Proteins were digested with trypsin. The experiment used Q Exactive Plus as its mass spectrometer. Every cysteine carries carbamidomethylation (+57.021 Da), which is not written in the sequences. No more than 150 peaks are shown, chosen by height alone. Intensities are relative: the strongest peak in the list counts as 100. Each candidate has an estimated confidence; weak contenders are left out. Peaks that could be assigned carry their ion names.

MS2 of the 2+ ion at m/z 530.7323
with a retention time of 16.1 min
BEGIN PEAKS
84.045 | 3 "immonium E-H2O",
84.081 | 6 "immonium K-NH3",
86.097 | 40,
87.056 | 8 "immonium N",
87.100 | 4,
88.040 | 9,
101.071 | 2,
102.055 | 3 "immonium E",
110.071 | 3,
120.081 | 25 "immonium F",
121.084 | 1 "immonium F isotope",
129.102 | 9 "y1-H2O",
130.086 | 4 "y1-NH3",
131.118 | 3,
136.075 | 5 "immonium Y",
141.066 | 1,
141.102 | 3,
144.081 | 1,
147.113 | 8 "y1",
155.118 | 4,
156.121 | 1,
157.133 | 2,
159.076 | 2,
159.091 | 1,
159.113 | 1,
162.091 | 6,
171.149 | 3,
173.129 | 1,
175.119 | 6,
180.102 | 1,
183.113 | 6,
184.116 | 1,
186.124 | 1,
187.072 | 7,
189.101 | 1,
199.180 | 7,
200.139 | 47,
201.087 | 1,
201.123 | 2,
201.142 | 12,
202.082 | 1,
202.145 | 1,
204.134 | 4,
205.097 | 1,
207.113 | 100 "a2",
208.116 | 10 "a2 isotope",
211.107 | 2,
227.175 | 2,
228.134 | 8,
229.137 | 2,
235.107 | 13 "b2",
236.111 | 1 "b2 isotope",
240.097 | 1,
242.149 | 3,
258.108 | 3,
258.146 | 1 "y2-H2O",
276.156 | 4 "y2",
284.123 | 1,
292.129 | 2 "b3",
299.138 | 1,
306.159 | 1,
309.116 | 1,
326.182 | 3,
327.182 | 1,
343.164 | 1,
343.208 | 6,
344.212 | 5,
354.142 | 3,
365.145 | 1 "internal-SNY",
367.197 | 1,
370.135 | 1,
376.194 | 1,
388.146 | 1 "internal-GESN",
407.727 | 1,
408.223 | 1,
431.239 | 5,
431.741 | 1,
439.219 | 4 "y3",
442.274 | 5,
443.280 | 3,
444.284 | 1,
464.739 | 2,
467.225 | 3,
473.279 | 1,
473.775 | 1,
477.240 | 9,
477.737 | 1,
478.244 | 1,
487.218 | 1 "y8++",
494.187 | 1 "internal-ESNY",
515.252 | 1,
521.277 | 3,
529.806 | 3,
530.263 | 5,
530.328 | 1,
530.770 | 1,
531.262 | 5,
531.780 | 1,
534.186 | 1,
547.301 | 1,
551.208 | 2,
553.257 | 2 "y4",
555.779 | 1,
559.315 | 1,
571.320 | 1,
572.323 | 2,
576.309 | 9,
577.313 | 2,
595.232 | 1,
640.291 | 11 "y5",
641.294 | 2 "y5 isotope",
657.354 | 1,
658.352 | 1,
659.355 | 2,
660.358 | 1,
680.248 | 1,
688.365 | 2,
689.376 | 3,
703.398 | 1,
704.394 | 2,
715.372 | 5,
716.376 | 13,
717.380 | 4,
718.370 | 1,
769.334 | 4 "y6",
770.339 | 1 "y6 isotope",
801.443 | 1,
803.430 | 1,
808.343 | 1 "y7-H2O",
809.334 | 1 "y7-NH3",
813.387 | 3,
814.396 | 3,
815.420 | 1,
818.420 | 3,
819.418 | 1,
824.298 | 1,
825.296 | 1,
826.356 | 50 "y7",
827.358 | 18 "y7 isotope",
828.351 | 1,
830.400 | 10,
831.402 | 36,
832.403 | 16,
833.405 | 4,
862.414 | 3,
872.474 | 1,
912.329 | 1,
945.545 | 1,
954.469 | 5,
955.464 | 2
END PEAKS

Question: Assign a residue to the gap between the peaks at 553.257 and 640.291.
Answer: The separation is 87.034, consistent with serine (S) at residue mass 87.032.

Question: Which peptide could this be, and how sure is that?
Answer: SFGESNYEK (0.99)
Another precursor seems to contribute: EGANLVTGGSR, charge 2, m/z 530.77; its peaks: y1 (175.119); b2 (187.072); b3 (258.108); y4 (376.194); y5 (477.240); y6 (576.309)